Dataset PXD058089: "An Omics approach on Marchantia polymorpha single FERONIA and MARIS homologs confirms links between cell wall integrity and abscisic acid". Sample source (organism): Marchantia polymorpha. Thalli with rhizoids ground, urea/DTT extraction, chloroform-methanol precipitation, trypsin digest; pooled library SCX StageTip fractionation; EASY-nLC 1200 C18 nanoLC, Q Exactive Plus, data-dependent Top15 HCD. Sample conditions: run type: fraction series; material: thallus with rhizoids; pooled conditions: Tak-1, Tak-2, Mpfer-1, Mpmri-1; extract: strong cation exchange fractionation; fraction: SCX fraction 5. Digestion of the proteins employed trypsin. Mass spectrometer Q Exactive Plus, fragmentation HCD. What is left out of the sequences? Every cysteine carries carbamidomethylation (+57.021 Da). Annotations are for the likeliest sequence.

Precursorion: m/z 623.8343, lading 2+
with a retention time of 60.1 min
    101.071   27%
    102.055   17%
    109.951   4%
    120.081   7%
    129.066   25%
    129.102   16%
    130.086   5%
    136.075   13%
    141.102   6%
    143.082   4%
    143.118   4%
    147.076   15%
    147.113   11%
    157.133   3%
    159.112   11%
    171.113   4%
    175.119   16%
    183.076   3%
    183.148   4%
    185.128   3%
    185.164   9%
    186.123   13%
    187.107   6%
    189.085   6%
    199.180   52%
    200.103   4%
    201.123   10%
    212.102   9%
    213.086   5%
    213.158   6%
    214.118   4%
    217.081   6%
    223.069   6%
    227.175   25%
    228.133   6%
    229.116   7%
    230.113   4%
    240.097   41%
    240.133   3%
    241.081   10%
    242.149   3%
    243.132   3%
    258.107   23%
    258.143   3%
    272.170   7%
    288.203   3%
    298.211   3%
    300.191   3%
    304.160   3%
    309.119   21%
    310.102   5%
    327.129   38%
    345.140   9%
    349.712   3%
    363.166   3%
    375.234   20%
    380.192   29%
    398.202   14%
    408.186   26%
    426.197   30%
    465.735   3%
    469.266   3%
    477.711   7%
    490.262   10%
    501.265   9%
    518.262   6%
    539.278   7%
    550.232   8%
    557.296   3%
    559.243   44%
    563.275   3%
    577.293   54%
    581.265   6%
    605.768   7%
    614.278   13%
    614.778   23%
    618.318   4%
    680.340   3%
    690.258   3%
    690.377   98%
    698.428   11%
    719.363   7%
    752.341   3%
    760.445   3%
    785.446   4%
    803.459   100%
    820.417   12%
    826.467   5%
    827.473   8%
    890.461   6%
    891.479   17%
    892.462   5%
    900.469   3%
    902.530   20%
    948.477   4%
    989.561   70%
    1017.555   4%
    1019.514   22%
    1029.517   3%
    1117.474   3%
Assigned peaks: 175.12 [y1 +R] | 288.20 [y2 +I] | 375.23 [y3 +S] | 490.26 [y4 +D] | 577.29 [y5 +S] | 690.38 [y6 +L] | 803.46 [y7 +I] | 902.53 [y8 +V] | 989.56 [y9 +S] | 258.11 [b2 +EQ] | 345.14 [b3 +S] | 557.30 [b5 +VI] | 785.45 [y7-18] | 240.10 [b2-18] | 241.08 [b2-17] | 327.13 [b3-18] | 426.20 [b4-18] | 539.28 [b5-18] | 102.06 [a1] | 230.11 [a2] | 159.11 [internal SV-28] | 185.16 [internal VI-28] | 187.11 [internal SV] | 199.18 [internal IL-28] | 201.12 [internal LS] | 213.16 [internal VI] | 227.18 [internal IL] | 300.19 [internal SVI] | 101.07 [immonium Q]
Hits:
1. EQSVILSDSIR: very strong
Mass error: -2.0 ppm
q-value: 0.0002
Source protein: N-acetyltransferase domain-containing protein (AXG93_1952s1120, A0A176WNW5)
Protein's organism: Marchantia polymorpha